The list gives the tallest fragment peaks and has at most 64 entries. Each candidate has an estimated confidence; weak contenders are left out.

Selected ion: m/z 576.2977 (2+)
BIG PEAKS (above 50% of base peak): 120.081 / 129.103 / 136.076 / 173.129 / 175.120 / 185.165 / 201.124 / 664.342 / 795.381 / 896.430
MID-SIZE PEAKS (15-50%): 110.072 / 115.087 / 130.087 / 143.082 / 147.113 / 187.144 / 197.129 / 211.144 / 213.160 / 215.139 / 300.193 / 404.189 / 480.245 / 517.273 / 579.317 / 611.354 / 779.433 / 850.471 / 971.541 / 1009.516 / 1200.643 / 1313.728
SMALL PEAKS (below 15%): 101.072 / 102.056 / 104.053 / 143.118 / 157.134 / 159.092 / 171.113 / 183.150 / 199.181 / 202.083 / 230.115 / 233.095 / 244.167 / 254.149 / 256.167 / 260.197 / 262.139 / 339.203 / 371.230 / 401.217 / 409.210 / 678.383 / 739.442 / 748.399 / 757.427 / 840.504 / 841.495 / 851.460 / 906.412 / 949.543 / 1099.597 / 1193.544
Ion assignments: y1 +R (175.120); y3 +ND (404.189); y4 +L (517.273); y5 +F (664.342); y6 +M (795.381); y7 +T (896.430); y8 +L (1009.516); b2 +AA (143.082); b3 +L (256.167); b7 (748.399); b4-H2O (339.203); a2 (115.087); imm(M) (104.053); imm(F) (120.081)
What it could be:
#1 AALTMFLNDR | 99%
Monoisotopic mass: 1150.5805 Da | Explained intensity: 35% | Cleavages seen: 7 of 9 | Source protein: Aminomethyltransferase (Tb11.01.1440, Q383W2) | Position in protein: 86-95 | Protein's organism: Trypanosoma brucei | Measured neutral mass: 1150.581 Da | Residues whose order the peaks leave open: N8-D9

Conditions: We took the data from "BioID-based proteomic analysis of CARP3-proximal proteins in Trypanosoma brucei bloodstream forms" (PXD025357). The sample under study is from Trypanosoma brucei. Sample details: material: cells; time: bloodstream form. enzyme=trypsin. Source instrument: Q Exactive. Processing: isotope clusters collapsed and converted to charge 1; other peaks left as measured.